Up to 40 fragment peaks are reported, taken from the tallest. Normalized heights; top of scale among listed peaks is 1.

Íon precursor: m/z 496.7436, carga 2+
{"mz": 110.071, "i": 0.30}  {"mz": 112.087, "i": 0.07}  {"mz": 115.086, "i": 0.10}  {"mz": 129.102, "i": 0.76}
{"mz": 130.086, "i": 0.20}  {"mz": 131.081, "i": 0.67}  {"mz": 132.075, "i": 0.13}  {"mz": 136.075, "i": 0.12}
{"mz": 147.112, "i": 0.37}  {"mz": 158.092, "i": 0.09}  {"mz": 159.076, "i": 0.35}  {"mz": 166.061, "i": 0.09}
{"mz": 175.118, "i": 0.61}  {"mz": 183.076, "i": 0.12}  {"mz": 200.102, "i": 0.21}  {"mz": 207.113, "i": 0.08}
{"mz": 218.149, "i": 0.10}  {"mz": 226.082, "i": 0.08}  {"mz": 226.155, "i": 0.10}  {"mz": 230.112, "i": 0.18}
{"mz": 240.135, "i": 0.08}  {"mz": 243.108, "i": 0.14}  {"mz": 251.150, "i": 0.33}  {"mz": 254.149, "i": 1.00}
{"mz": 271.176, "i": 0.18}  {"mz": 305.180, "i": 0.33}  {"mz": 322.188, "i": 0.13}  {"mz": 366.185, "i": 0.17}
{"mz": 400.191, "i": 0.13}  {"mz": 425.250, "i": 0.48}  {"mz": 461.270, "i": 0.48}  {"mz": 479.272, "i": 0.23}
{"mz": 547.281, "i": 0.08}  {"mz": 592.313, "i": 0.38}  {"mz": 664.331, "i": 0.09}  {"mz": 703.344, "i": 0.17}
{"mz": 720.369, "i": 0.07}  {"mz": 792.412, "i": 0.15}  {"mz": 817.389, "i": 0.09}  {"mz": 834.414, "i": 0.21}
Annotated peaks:
  147.112 y1
  218.149 y2
  305.180 y3
  461.270 y5
  592.313 y6
  720.369 y7
  834.414 y8
  159.076 b2
  129.102 y1-H2O
  130.086 y1-NH3
  703.344 y7-NH3
  817.389 y8-NH3
  131.081 a2
Call: SANQMGVSAK
Estimated confidence: confident
Modifications: none; Molecular formula: C39H69N13O15S; Intensity explained: 43%; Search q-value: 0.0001; Protein: Mediator of RNA polymerase II transcription subunit 27 (MED27, Q6P2C8); Organism: Homo sapiens

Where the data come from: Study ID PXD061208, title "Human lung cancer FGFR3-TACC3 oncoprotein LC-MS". Biological source: Homo sapiens. Sample conditions: strain: A549; material: cell lysate immunoprecipitate; genotype: FGFR3 overexpression; extract: anti-FLAG immunoprecipitation. Proteins were digested with trypsin. Tandem mass spectra were obtained on Orbitrap Exploris 480 by means of HCD fragmentation.